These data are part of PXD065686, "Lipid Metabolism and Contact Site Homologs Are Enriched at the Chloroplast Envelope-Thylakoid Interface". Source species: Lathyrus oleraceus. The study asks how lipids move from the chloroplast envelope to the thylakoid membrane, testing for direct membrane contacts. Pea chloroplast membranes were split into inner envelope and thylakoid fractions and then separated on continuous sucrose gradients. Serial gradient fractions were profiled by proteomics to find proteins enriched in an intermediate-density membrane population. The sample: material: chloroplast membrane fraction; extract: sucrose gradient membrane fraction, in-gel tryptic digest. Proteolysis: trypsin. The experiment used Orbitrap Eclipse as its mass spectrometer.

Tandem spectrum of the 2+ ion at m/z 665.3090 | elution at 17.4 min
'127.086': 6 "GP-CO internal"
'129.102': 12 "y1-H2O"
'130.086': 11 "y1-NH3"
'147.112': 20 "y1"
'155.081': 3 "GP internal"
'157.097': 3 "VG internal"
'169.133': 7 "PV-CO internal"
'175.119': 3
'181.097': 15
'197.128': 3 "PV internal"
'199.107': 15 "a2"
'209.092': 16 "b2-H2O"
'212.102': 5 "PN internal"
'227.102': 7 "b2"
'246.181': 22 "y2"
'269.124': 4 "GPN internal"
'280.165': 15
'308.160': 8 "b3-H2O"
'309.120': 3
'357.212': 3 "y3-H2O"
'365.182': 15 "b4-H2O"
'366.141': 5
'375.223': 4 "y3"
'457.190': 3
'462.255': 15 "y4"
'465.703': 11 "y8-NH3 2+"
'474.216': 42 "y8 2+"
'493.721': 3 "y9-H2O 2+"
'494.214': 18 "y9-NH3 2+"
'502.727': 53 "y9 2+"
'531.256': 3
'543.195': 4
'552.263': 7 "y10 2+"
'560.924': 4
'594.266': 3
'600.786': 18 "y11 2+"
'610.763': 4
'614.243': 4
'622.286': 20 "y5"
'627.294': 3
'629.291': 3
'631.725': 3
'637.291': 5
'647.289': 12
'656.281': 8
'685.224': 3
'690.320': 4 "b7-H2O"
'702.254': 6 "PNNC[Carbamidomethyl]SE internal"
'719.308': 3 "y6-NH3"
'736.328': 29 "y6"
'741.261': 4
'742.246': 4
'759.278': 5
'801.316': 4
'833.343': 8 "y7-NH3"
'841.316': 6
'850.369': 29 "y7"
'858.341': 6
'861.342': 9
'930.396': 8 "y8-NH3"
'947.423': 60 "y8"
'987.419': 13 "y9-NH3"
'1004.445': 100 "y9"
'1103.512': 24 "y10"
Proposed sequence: EPVGPNNC[Carbamidomethyl]SEVK
Estimated confidence: 0.99
Modifications: carbamidomethylation on C8 | Formula: C54H88N16O21S | Calculated monoisotopic mass: 1328.6031 Da | Source protein: TPM domain-containing protein (KIW84_061990, A0A9D5A330) | Protein positions: 231-242 | Neutral mass: 1328.603 Da | Order taken from the database: none